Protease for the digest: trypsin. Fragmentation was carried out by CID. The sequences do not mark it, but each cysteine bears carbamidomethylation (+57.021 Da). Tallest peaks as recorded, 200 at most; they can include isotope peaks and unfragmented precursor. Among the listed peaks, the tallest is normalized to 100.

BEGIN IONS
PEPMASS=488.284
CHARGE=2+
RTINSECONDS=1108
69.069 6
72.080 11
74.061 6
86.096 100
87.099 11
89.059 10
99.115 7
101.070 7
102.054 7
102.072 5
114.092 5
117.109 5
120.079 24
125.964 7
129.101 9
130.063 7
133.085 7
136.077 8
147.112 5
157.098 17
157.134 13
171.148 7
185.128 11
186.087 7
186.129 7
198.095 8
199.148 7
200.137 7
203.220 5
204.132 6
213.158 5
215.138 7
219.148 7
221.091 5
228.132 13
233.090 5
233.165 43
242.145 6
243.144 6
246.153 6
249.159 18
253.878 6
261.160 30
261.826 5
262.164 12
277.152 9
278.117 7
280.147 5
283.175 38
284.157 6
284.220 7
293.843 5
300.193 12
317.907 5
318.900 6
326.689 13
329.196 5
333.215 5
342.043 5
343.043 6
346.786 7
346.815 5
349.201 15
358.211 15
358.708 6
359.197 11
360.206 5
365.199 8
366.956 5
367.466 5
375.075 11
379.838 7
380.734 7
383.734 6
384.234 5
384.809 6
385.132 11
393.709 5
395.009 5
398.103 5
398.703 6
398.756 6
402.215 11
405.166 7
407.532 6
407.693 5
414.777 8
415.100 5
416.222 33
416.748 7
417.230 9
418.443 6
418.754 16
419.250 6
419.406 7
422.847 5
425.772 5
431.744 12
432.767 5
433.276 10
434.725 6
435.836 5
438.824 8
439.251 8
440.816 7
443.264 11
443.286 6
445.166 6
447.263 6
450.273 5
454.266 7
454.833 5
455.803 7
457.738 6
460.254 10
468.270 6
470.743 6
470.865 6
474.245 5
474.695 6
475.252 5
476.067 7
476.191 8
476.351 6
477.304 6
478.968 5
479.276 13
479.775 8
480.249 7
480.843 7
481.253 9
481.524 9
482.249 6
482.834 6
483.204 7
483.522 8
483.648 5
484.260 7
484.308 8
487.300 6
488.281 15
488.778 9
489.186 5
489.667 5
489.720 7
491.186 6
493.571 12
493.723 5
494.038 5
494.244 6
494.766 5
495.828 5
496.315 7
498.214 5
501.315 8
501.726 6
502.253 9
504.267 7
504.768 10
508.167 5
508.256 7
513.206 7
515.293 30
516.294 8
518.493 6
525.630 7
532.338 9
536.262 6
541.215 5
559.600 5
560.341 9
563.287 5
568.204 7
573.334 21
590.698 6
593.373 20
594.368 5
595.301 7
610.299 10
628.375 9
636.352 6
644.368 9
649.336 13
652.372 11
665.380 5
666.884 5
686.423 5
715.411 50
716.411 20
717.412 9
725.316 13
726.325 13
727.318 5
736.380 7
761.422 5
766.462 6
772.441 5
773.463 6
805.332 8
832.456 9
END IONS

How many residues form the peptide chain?
Residues: 9.

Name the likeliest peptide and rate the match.
LFSLVGSPR
Certainty: very high, 99%
Other candidates: nothing close

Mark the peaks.
359.20 y3 +SPR
416.22 y4 +G
515.29 y5 +V
628.38 y6 +L
715.41 y7 +S
358.21 y7++
431.74 y8++ +F
261.16 b2 +LF
560.34 b5 +SLV
349.20 y7-H2O++
443.26 b4-H2O
233.17 a2
479.28 p-H2O++
488.28 p++
300.19 int SLV
72.08 imm. V
86.10 imm. L/I
120.08 imm. F
87.10 imm. L/I isotope
262.16 b2 isotope
479.78 p-H2O++ isotope
488.78 p++ isotope
516.29 y5 isotope
716.41 y7 isotope
717.41 y7 2nd isotope

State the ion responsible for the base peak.
The identity of the m/z 86.096 peak is imm. L/I: the immonium ion of leucine or isoleucine.

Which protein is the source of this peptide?
Hyaluronidase (SPAM1, F7B5T3), residues 68 to 76.

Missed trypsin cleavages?
Missed sites: 0.

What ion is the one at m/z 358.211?
At m/z 358.211 the ion is y7++, which denotes the last 7 residues (SLVGSPR), charge 2+.